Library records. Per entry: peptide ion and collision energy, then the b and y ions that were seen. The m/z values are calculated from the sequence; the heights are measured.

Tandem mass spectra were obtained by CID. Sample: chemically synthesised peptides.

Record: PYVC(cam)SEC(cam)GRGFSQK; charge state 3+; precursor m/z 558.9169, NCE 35
* 261.123|14 (b2)
* 360.192|4 (b3)
* 470.227|4 (y8^2)
* 520.222|2 (b4)
* 534.748|2 (y9^2)
* 578.264|7 (y10^2)
* 657.274|1 (b11^2)
* 658.280|41 (y11^2)
* 700.790|2 (b12^2)
* 707.814|100 (y12^2)
* 764.819|4 (b13^2)
* 789.345|32 (y13^2)

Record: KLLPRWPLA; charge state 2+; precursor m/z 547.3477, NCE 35
* 242.186|4 (b2)
* 300.192|3 (y3)
* 355.270|15 (b3)
* 370.216|1 (y6^2)
* 426.758|3 (y7^2)
* 446.282|6 (b7^2)
* 486.271|2 (y4)
* 502.824|33 (b8^2)
* 608.424|2 (b5)
* 642.372|3 (y5)
* 739.425|100 (y6)
* 794.504|6 (b6)
* 852.509|55 (y7)
* 965.593|38 (y8)

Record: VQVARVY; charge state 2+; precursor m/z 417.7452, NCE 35
* 182.081|6 (y1)
* 228.134|47 (b2)
* 281.150|2 (y2)
* 327.203|22 (b3)
* 368.211|8 (y6^2)
* 437.251|2 (y3)
* 508.288|25 (y4)
* 554.341|2 (b5)
* 607.356|100 (y5)
* 653.409|9 (b6)
* 735.415|2 (y6)

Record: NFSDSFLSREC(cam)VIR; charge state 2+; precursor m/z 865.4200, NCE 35
* 547.302|9 (y4)
* 590.319|2 (y9^2)
* 633.835|100 (y10^2)
* 676.345|5 (y5)
* 691.348|3 (y11^2)
* 734.864|3 (y12^2)
* 808.398|3 (y13^2)
* 811.362|3 (b7)
* 832.446|4 (y6)
* 1054.495|3 (b9)
* 1183.538|6 (b10)
* 1442.637|2 (b12)
* 1555.721|8 (b13)

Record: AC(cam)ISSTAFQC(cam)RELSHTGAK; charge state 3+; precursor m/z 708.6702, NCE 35
* 232.075|7 (b2)
* 345.159|4 (b3)
* 432.191|2 (b4)
* 579.788|2 (y10^2)
* 600.310|2 (y6)
* 643.817|4 (y11^2)
* 691.308|5 (b7)
* 717.351|5 (y12^2)
* 752.870|9 (y13^2)
* 803.394|12 (y14^2)
* 838.376|2 (b8)
* 846.910|10 (y15^2)
* 890.426|93 (y16^2)
* 946.968|100 (y17^2)
* 989.449|1 (b18^2)

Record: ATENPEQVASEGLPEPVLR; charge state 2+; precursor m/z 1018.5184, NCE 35
* 484.324|17 (y4)
* 613.367|2 (y5)
* 642.273|1 (b6)
* 710.420|100 (y6)
* 770.332|3 (b7)
* 810.933|11 (y15^2)
* 823.504|10 (y7)
* 867.955|4 (y16^2)
* 869.400|14 (b8)
* 880.525|30 (y8)
* 940.437|9 (b9)
* 983.000|2 (y18^2)
* 1009.568|7 (y9)
* 1096.600|23 (y10)
* 1156.512|9 (b11)
* 1167.637|35 (y11)
* 1213.533|5 (b12)
* 1266.705|12 (y12)
* 1326.617|40 (b13)
* 1394.764|5 (y13)
* 1523.806|1 (y14)
* 1552.713|7 (b15)
* 1620.859|8 (y15)
* 1748.834|2 (b17)
* 1861.918|2 (b18)

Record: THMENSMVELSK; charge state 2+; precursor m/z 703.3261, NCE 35
* 234.145|6 (y2)
* 239.114|27 (b2)
* 347.229|18 (y3)
* 353.694|6 (y6^2)
* 370.154|27 (b3)
* 416.160|8 (b7^2)
* 454.231|2 (y8^2)
* 465.694|2 (b8^2)
* 476.271|16 (y4)
* 499.197|14 (b4)
* 518.753|6 (y9^2)
* 530.215|6 (b9^2)
* 575.340|29 (y5)
* 584.273|6 (y10^2)
* 586.757|10 (b10^2)
* 613.240|8 (b5)
* 630.273|8 (b11^2)
* 652.802|45 (y11^2)
* 793.412|10 (y7)
* 831.312|6 (b7)
* 907.455|18 (y8)
* 930.381|12 (b8)
* 1036.498|45 (y9)
* 1059.423|14 (b9)
* 1167.538|100 (y10)
* 1172.507|12 (b10)
* 1259.539|10 (b11)

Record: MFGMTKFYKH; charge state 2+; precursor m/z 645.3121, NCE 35
* 279.116|3 (b2)
* 284.172|2 (y2)
* 336.138|10 (b3)
* 447.235|2 (y3)
* 467.178|2 (b4)
* 477.747|5 (y7^2)
* 506.258|21 (y8^2)
* 567.777|10 (b9^2)
* 568.226|6 (b5)
* 579.792|10 (y9^2)
* 594.303|8 (y4)
* 696.321|6 (b6)
* 722.398|6 (y5)
* 823.446|15 (y6)
* 843.389|10 (b7)
* 954.487|3 (y7)
* 1006.453|26 (b8)
* 1011.508|19 (y8)
* 1134.547|100 (b9)
* 1158.576|1 (y9)

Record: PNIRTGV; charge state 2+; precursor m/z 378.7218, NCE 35
* 118.086|4 (y1)
* 175.108|3 (y2)
* 212.103|52 (b2)
* 241.148|2 (b4^2)
* 273.174|5 (y5^2)
* 276.155|8 (y3)
* 291.672|4 (b5^2)
* 320.182|10 (b6^2)
* 325.187|10 (b3)
* 330.195|1 (y6^2)
* 432.257|37 (y4)
* 481.288|11 (b4)
* 545.341|100 (y5)
* 582.336|2 (b5)
* 639.357|10 (b6)
* 659.383|67 (y6)

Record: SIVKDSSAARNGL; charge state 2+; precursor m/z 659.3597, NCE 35
* 201.123|8 (b2)
* 300.192|6 (b3)
* 301.174|1 (y6^2)
* 303.166|3 (y3)
* 359.193|2 (b7^2)
* 388.206|2 (y8^2)
* 428.287|2 (b4)
* 430.230|3 (b9^2)
* 445.720|2 (y9^2)
* 459.267|15 (y4)
* 508.280|9 (b10^2)
* 509.767|61 (y10^2)
* 530.305|20 (y5)
* 543.314|25 (b5)
* 559.302|100 (y11^2)
* 565.302|15 (b11^2)
* 593.812|12 (b12^2)
* 601.342|18 (y6)
* 615.844|5 (y12^2)
* 630.346|8 (b6)
* 688.374|17 (y7)
* 717.378|4 (b7)
* 775.406|48 (y8)
* 788.415|3 (b8)
* 859.452|6 (b9)
* 890.433|100 (y9)
* 1015.553|4 (b10)
* 1018.528|34 (y10)
* 1117.596|14 (y11)
* 1186.617|1 (b12)

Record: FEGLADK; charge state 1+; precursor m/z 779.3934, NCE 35
* 262.140|11 (y2)
* 277.118|11 (b2)
* 333.177|31 (y3)
* 334.140|28 (b3)
* 446.261|8 (y4)
* 447.224|10 (b4)
* 503.282|100 (y5)
* 518.261|10 (b5)
* 632.325|7 (y6)
* 633.288|32 (b6)